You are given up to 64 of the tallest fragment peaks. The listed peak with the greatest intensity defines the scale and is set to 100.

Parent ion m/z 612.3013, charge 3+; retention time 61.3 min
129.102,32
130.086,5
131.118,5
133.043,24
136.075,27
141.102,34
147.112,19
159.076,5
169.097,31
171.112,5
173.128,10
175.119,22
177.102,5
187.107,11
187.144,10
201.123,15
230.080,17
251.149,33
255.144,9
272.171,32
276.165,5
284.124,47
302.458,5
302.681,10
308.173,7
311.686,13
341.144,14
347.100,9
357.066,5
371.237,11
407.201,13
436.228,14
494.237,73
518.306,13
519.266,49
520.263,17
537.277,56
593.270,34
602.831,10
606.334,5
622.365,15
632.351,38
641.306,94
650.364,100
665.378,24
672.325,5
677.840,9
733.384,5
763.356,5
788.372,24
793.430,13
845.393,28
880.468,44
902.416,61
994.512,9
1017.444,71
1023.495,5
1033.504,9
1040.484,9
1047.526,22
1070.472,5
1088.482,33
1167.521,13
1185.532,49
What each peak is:
- y1, 175.119
- y2, 276.165
- y3, 407.201
- y4, 494.237
- y5, 641.306
- y6, 788.372
- y7, 845.393
- y8, 902.416
- y9, 1017.444
- y10, 1088.482
- y11, 1185.532
- y11^2, 593.270
- b2, 251.149
- b3, 308.173
- b4, 436.228
- b5, 537.277
- b6, 650.364
- b11, 1047.526
- y10-H2O, 1070.472
- y11-H2O, 1167.521
- b5-H2O, 519.266
- b6-H2O, 632.351
- a6, 622.365
- int PA-CO, 141.102
- int PA, 169.097
- int PAD, 284.124
- int PADG, 341.144
Possible sequences:
* IHGQTIPADGGFFSMTR [99%]
Monoisotopic mass: 1833.8832 Da; Precursor error: -0.6 ppm; Backbone bonds with an ion: 15 of 16; Protein: Aldehyde dehydrogenase domain-containing protein (A0A7M7QWC3); Taxon: Nasonia vitripennis; Order not shown by the fragments: I1-H2

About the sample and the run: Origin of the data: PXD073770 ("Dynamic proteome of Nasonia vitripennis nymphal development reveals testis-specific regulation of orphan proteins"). Taxon: Nasonia vitripennis. Protease: trypsin. Acquisition instrument: Q Exactive HF.